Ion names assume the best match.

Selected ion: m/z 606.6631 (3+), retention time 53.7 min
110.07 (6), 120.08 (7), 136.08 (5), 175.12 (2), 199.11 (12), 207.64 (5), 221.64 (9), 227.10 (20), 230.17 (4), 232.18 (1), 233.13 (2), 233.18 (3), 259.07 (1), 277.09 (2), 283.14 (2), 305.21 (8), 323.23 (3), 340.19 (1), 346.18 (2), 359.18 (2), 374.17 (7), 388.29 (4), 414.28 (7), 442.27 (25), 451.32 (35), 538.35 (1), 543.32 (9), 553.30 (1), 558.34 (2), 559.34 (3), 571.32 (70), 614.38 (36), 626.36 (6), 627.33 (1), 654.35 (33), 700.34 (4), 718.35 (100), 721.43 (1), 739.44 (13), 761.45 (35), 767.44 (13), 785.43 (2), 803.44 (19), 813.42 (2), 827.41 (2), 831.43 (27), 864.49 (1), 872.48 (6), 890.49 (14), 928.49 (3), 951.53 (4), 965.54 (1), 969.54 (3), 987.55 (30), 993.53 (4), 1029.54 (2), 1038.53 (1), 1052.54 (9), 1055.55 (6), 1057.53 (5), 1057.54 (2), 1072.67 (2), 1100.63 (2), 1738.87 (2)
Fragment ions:
mz,ion
451.32,y(1) +K[+304.2071]
614.38,y(2) +Y
761.45,y(3) +F
890.49,y(4) +E
987.55,y(5) +P
1100.63,y(6) +L
442.27,b(1) +[+304.2071]-H
221.64,b(1)²⁺
571.32,b(2) +E
718.35,b(3) +M[+15.9949]
831.43,b(4) +L
928.49,b(5) +P
1057.53,b(6) +E
872.48,y(4)-H2O
969.54,y(5)-H2O
553.30,b(2)-H2O
654.35,b(3)-CH4SO
700.34,b(3)-H2O
767.44,b(4)-CH4SO
813.42,b(4)-H2O
864.49,b(5)-CH4SO
993.53,b(6)-CH4SO
414.28,a(1)
543.32,a(2)
803.44,a(4)
1029.54,a(6)
199.11,int. PE-CO
227.10,int. PE
259.07,int. EM[+15.9949]-H2O
277.09,int. EM[+15.9949]
340.19,int. LPE
374.17,int. PEF
110.07,H immonium
120.08,F immonium
136.08,Y immonium
305.21,intact tag
Peptide candidates:
* [+304.2071]-HEM[+15.9949]LPEFYK[+304.2071] [0.99]
Molecular formula: C72[13C]14H130N14[15N]4O22S
Error: -0.2 ppm
Explained intensity: 86%
Protein: Cullin-associated NEDD8-dissociated protein 1 (Cand1, P97536)
Position in protein: 365-373
Protein's organism: Rattus norvegicus

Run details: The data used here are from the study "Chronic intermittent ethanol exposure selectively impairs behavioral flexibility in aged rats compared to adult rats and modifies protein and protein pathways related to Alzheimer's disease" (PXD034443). Taxonomy: Rattus norvegicus. Sample details: material: hippocampus; time: aged (70 weeks old at start); tmt mix: ethanol gavage and water gavage rats; fraction: 4. The proteins had been digested by trypsin. The data come from Q Exactive HF.